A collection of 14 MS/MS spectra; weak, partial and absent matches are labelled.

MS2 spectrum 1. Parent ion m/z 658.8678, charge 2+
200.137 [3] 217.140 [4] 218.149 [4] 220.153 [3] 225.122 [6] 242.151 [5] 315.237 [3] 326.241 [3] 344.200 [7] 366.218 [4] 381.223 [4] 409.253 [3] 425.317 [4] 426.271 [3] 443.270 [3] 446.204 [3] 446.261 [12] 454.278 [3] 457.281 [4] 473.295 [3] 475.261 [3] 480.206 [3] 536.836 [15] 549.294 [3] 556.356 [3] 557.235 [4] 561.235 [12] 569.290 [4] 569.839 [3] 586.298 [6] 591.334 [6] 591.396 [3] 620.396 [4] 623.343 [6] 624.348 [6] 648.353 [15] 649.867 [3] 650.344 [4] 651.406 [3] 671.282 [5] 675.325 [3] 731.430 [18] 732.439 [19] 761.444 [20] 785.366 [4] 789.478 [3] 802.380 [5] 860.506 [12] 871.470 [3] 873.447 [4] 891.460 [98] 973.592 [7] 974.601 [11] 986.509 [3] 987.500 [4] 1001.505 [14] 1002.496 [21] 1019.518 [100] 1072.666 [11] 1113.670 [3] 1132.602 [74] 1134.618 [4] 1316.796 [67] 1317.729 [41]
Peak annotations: 218.149 [y(2)], 446.261 [y(4)], 731.430 [y(6)], 366.218 [y(6)^2], 891.460 [y(7)], 1019.518 [y(8)], 1132.602 [y(9)], 623.343 [y(10)^2], 426.271 [b(4)], 586.298 [b(5)], 871.470 [b(7)], 873.447 [y(7)-H2O], 1001.505 [y(8)-H2O], 1002.496 [y(8)-NH3], 242.151 [IQ internal], 446.204 [C[Carbamidomethyl]AK[hydroxyisobutyryl] internal], 561.235 [C[Carbamidomethyl]AK[hydroxyisobutyryl]D internal]
Proposed sequence: ALIQC[Carbamidomethyl]AK[hydroxyisobutyryl]DIAK [good]

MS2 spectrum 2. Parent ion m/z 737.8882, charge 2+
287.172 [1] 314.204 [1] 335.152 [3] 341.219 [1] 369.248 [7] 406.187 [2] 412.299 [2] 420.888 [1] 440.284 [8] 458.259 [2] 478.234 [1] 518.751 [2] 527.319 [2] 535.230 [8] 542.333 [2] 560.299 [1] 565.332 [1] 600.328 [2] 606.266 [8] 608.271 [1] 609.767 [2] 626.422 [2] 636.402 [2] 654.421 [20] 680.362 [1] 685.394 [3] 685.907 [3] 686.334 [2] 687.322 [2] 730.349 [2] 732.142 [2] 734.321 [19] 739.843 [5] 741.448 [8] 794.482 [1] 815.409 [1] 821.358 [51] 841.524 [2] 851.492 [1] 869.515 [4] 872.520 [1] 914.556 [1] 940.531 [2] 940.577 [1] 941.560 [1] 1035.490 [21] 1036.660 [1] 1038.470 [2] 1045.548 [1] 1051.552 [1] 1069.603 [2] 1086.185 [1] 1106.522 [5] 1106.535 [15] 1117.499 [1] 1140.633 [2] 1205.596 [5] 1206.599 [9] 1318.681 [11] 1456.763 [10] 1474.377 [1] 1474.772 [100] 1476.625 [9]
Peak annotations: 335.152 [y(2)], 406.187 [y(3)], 535.230 [y(4)], 606.266 [y(5)], 734.321 [y(6)], 821.358 [y(7)], 1035.490 [y(8)], 1106.522 [y(9)], 1205.596 [y(10)], 1318.681 [y(11)], 369.248 [b(4)], 440.284 [b(5)], 654.421 [b(6)], 741.448 [b(7)], 869.515 [b(8)], 940.531 [b(9)], 1069.603 [b(10)], 1140.633 [b(11)], 636.402 [b(6)-H2O], 851.492 [b(8)-H2O], 626.422 [a(6)], 1474.772 [prec]
Proposed sequence: GVIVAK[hydroxyisobutyryl]SQAEAC[Carbamidomethyl]R [good]

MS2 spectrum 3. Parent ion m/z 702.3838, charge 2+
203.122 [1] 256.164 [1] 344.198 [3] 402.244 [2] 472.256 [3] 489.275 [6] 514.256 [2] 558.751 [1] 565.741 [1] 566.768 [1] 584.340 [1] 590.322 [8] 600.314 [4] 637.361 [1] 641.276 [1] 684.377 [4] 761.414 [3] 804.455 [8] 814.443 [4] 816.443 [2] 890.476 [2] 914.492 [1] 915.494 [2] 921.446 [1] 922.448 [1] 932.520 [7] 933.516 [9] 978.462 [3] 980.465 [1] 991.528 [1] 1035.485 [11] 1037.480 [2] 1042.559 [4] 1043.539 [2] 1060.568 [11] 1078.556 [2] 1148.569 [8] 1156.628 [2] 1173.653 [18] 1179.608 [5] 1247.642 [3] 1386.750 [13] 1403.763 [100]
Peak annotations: 402.244 [y(3)], 489.275 [y(4)], 590.322 [y(5)], 804.455 [y(6)], 1060.568 [y(8)], 1173.653 [y(9)], 344.198 [b(3)], 472.256 [b(4)], 600.314 [b(5)], 814.443 [b(6)], 915.494 [b(7)], 914.492 [y(7)-H2O], 1042.559 [y(8)-H2O], 1043.539 [y(8)-NH3], 1156.628 [y(9)-NH3], 203.122 [a(2)], 1403.763 [prec], 584.340 [LQQK[hydroxyisobutyryl] internal]
Proposed sequence: MVLQQK[hydroxyisobutyryl]TSNLR [good]

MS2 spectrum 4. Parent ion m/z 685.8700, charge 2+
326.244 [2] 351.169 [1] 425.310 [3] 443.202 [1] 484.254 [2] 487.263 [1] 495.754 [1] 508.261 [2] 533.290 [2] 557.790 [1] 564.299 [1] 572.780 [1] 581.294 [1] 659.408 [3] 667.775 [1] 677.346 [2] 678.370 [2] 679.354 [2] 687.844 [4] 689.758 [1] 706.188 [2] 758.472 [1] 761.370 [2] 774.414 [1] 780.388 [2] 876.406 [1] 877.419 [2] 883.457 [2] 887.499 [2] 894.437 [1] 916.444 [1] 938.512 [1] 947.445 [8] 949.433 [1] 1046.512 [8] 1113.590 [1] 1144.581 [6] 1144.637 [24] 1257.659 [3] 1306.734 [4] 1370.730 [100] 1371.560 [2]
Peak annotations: 916.444 [y(7)], 508.261 [y(8)^2], 572.780 [y(9)^2], 1257.659 [y(10)], 761.370 [y(6)-H2O], 487.263 [b(9)-H2O^2], 677.346 [prec-NH3^2], 1370.730 [prec]
Proposed sequence: ILEVHVDKGM[Oxidation]K[hydroxyisobutyryl] [speculative]; or ILEVHVDK[hydroxyisobutyryl]GM[Oxidation]K [speculative]

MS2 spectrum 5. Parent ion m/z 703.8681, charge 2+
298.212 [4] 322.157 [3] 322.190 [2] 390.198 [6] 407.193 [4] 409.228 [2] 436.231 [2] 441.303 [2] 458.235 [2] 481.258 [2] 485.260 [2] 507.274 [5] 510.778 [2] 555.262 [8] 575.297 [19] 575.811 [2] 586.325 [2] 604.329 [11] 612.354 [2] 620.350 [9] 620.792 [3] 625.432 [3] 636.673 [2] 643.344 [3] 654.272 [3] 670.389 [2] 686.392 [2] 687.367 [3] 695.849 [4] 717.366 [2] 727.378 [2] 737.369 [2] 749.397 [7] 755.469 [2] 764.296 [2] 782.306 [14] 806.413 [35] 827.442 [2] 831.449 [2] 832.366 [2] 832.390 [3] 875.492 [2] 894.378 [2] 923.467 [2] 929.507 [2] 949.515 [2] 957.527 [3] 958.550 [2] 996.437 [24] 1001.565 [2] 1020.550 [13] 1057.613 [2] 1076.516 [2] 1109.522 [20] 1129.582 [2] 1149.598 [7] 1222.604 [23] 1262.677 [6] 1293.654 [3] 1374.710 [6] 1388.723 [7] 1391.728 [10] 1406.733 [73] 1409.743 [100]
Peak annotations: 407.193 [y(3)], 782.306 [y(6)], 996.437 [y(7)], 1109.522 [y(8)], 555.262 [y(8)^2], 1222.604 [y(9)], 298.212 [b(3)], 625.432 [b(5)], 1129.582 [b(9)], 764.296 [y(6)-H2O], 1406.733 [prec], 441.303 [ILK[hydroxyisobutyryl] internal]
Proposed sequence: LAILK[hydroxyisobutyryl]EDMEMK [good]

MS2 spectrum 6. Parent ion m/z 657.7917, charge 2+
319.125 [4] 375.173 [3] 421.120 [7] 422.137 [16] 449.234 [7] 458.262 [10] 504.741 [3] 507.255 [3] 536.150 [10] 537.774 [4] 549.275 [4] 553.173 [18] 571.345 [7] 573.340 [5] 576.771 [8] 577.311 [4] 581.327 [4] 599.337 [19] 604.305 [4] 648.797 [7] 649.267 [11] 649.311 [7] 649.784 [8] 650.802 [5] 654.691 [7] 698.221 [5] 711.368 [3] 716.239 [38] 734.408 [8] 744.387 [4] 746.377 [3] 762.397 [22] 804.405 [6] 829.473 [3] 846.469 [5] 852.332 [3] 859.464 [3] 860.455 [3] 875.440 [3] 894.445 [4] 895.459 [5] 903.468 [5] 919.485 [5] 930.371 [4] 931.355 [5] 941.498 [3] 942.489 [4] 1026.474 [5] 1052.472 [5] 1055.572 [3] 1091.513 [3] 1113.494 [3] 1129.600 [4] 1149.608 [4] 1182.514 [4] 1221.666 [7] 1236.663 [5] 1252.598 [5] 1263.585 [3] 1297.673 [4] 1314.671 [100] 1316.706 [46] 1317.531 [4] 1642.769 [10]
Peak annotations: 422.137 [y(3)], 553.173 [y(4)], 716.239 [y(5)], 930.371 [y(6)], 599.337 [b(5)], 762.397 [b(6)], 1182.514 [b(9)], 536.150 [y(4)-NH3], 698.221 [y(5)-H2O], 581.327 [b(5)-H2O], 744.387 [b(6)-H2O], 875.440 [b(7)-H2O], 571.345 [a(5)], 734.408 [a(6)], 649.267 [prec-NH3^2], 421.120 [MC[Carbamidomethyl]E internal]
Proposed sequence: AELAK[hydroxyisobutyryl]YMC[Carbamidomethyl]EN [good]

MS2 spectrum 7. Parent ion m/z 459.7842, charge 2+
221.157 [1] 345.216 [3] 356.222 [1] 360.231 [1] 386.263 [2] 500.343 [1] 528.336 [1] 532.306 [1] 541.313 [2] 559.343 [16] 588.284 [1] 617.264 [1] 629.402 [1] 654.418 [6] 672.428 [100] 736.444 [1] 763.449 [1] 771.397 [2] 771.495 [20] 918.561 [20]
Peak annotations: 345.216 [y(3)], 559.343 [y(4)], 672.428 [y(5)], 771.495 [y(6)], 360.231 [b(3)], 654.418 [y(5)-H2O], 918.561 [prec], 528.336 [VLK[hydroxyisobutyryl]T internal]
Proposed sequence: FVLK[hydroxyisobutyryl]TPK [good]; or FVLKTPK[hydroxyisobutyryl] [speculative]

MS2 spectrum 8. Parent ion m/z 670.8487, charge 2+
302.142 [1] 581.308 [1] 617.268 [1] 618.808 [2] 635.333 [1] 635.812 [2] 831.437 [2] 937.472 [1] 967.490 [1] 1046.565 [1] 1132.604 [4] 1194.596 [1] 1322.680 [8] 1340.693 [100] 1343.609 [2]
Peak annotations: 831.437 [y(7)], 1132.604 [y(9)], 635.333 [y(10)^2], 581.308 [b(5)], 937.472 [b(8)], 1194.596 [b(10)], 1340.693 [prec]
Proposed sequence: AHSK[hydroxyisobutyryl]AQIDAWK [tentative]

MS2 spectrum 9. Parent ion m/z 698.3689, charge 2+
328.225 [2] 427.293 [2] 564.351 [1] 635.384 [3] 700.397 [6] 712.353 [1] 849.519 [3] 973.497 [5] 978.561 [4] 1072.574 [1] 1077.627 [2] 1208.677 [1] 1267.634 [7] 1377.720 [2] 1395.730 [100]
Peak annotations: 564.351 [y(4)], 635.384 [y(5)], 849.519 [y(6)], 978.561 [y(7)], 1077.627 [y(8)], 1208.677 [y(9)]
Proposed sequence: ADMVEK[hydroxyisobutyryl]ALLYR at M+1 [tentative]

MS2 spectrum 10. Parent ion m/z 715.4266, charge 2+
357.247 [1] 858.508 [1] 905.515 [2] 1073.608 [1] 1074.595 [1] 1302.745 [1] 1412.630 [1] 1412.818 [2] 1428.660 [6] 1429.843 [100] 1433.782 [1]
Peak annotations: 357.247 [y(3)], 858.508 [y(8)], 905.515 [b(7)], 1073.608 [b(9)], 1429.843 [prec]
Proposed sequence: K[hydroxyisobutyryl]QTKGLYPAPLK [speculative]; or KQTK[hydroxyisobutyryl]GLYPAPLK [speculative]

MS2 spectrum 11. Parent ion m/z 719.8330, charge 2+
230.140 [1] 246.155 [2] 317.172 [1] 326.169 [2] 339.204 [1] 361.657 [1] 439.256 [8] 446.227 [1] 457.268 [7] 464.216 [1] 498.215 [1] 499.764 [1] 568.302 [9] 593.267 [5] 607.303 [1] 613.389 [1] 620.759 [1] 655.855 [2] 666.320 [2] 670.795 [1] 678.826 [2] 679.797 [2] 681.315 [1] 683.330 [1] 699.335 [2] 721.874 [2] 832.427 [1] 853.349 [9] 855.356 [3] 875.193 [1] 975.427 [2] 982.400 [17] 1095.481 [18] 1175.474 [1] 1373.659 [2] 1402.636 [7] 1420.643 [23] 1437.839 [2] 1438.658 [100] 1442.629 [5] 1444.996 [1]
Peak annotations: 246.155 [y(2)], 446.227 [y(4)], 593.267 [y(5)], 361.657 [y(6)^2], 853.349 [y(7)], 982.400 [y(8)], 1095.481 [y(9)], 457.268 [b(3)], 326.169 [b(2)-H2O], 439.256 [b(3)-H2O], 568.302 [b(4)-H2O], 699.335 [b(5)-H2O], 975.427 [b(7)-H2O], 1175.474 [b(9)-H2O], 1438.658 [prec]
Proposed sequence: EK[hydroxyisobutyryl]LEMEM[Oxidation]EAAR [good]

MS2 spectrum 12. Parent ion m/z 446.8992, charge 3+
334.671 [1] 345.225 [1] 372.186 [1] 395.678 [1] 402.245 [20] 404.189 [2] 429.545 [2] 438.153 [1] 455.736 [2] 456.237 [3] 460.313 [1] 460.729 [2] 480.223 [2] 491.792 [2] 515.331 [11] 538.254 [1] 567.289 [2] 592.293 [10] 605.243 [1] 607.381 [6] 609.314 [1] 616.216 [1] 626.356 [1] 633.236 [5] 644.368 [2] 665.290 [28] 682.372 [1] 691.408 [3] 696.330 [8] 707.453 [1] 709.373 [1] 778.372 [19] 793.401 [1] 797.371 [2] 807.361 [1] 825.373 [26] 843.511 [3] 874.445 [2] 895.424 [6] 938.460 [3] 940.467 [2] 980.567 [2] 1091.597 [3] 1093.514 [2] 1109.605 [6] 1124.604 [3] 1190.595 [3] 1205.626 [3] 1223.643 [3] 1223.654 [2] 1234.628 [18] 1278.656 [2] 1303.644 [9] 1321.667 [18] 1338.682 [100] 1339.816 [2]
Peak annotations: 460.313 [y(3)], 607.381 [y(4)], 843.511 [y(6)], 980.567 [y(7)], 1109.605 [y(8)], 1223.654 [y(9)], 633.236 [b(5)], 1093.514 [b(8)], 1091.597 [y(8)-H2O], 616.216 [b(5)-NH3], 538.254 [b(8)-H2O^2], 605.243 [a(5)], 1338.682 [prec]
Proposed sequence: DNEHHVFK[hydroxyisobutyryl]VK [tentative]

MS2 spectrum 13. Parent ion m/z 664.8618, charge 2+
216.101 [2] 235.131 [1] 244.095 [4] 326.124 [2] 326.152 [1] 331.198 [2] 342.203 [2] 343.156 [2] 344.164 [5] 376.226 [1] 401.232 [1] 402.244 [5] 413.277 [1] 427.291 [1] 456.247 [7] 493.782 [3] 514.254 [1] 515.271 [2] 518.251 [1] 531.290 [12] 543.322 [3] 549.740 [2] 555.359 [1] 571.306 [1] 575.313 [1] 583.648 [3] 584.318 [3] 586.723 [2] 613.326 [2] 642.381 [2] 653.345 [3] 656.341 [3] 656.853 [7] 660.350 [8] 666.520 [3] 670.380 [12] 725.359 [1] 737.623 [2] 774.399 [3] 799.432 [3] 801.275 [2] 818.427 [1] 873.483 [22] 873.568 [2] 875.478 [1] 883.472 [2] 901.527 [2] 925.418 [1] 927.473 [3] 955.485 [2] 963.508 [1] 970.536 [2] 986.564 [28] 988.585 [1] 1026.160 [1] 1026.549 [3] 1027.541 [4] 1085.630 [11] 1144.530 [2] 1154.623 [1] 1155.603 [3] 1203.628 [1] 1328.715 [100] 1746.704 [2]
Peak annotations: 402.244 [y(3)], 531.290 [y(4)], 873.483 [y(6)], 986.564 [y(7)], 493.782 [y(7)^2], 1085.630 [y(8)], 543.322 [y(8)^2], 244.095 [b(2)], 343.156 [b(3)], 456.247 [b(4)], 670.380 [b(5)], 927.473 [b(7)], 1026.549 [b(8)], 1154.623 [b(9)], 514.254 [y(4)-NH3], 653.345 [b(5)-NH3], 216.101 [a(2)], 642.381 [a(5)], 656.341 [prec-NH3^2], 1328.715 [prec], 342.203 [EVL internal], 427.291 [VLK[hydroxyisobutyryl] internal], 571.306 [K[hydroxyisobutyryl]QEV internal]
Proposed sequence: NEVLK[hydroxyisobutyryl]QEVQR [good]

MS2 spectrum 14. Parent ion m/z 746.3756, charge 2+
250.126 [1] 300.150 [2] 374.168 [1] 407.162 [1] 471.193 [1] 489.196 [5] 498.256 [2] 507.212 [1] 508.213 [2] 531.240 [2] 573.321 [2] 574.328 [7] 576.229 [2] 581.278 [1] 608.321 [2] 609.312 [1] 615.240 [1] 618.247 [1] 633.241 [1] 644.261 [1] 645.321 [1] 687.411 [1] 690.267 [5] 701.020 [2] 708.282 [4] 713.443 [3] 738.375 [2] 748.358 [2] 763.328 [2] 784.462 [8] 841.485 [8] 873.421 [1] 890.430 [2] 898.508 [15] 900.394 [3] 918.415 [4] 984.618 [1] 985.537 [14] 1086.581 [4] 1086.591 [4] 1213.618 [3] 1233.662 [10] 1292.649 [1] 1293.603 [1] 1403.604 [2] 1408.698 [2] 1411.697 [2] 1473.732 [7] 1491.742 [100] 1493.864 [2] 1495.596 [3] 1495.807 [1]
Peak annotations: 574.328 [y(4)], 687.411 [y(5)], 784.462 [y(6)], 841.485 [y(7)], 898.508 [y(8)], 985.537 [y(9)], 1086.591 [y(10)], 1233.662 [y(11)], 507.212 [b(4)], 708.282 [b(7)], 918.415 [b(9)], 608.321 [y(11)-H2O^2], 489.196 [b(4)-H2O], 576.229 [b(5)-H2O], 633.241 [b(6)-H2O], 690.267 [b(7)-H2O], 900.394 [b(9)-H2O], 1491.742 [prec]
Proposed sequence: EEFTSGGPLGQK[hydroxyisobutyryl]R [good]

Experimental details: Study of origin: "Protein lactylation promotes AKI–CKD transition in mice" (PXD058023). The sample analysed here came from Mus musculus. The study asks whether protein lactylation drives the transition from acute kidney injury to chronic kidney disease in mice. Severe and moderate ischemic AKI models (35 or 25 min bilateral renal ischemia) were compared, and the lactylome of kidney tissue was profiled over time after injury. Enzyme used for proteolysis: trypsin. Run on timsTOF Pro. Where isotope peaks gave a fragment's charge, it was converted to its singly charged m/z.